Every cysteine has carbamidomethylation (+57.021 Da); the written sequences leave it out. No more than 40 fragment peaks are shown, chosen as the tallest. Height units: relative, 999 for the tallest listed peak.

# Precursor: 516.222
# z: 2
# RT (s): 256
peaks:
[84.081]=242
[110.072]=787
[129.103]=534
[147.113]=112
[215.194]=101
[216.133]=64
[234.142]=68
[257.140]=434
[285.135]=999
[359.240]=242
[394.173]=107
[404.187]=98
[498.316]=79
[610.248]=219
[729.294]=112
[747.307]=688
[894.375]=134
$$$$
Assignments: 84.081 -> immonium K-NH3; 110.072 -> immonium H; 129.103 -> y_1-H2O; 147.113 -> y_1; 216.133 -> y_2-H2O; 234.142 -> y_2; 257.140 -> a_2; 285.135 -> b_2; 394.173 -> y_3; 404.187 -> b_3-H2O; 610.248 -> y_5; 729.294 -> y_6-H2O; 747.307 -> y_6; 894.375 -> y_7
Ranked matches: {"HFHSECSK": 0.99}
PTMs: only the fixed ones
Monoisotopic mass: 1030.4291 Da
Intensity explained: 92%
Residues the ladder does not order: S4-E5

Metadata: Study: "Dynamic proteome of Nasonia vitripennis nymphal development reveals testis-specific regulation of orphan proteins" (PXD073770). The sample was obtained from Nasonia vitripennis. Protease: trypsin. The experiment used Q Exactive HF as its mass spectrometer.